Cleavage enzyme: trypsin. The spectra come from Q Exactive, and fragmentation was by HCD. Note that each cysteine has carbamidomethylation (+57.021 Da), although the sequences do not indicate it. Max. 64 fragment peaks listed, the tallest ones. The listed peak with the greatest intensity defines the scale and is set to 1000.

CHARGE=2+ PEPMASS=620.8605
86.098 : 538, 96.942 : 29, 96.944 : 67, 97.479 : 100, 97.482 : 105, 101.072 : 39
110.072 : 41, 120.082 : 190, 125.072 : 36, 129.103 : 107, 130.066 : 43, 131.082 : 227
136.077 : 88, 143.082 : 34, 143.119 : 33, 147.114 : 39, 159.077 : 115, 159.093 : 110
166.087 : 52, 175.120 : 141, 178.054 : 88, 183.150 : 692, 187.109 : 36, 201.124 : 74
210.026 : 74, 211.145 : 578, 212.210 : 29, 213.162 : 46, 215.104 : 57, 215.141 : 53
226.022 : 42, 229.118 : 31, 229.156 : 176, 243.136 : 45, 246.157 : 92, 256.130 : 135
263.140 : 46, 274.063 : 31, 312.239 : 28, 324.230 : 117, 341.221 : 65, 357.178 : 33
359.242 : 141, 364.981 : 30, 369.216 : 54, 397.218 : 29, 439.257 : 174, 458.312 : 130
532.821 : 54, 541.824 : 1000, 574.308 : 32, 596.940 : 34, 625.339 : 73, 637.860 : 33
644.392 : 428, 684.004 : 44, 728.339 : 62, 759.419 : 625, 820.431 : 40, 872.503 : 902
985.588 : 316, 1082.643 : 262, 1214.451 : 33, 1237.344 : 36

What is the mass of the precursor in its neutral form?
From (m/z − 1.00728) × 2 we get 1239.706 Da.

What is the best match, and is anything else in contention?
SAPLLDWVLAR
How sure: 99%
Other candidates: nothing close

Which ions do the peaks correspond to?
86.10 immonium L/I; 131.08 a2; 159.08 b2; 159.09 immonium W; 175.12 y1; 183.15 PL-CO internal; 201.12 LD-CO internal; 211.15 PL internal; 213.16 VL internal; 229.12 LD internal; 246.16 y2; 256.13 b3; 324.23 PLL internal; 341.22 a4; 359.24 y3; 369.22 b4; 439.26 PLLD internal; 458.31 y4; 532.82 y9-H2O++; 541.82 y9++; 625.34 PLLDW internal; 644.39 y5; 759.42 y6; 872.50 y7; 985.59 y8; 1082.64 y9

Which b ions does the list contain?
b2, b3 and b4.

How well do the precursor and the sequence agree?
Error in ppm: +7.2 (calculated m/z 620.8561).

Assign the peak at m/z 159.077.
Identity of m/z 159.077: b2 - the first 2 residues (SA), charge 1+.

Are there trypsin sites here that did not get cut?
Zero.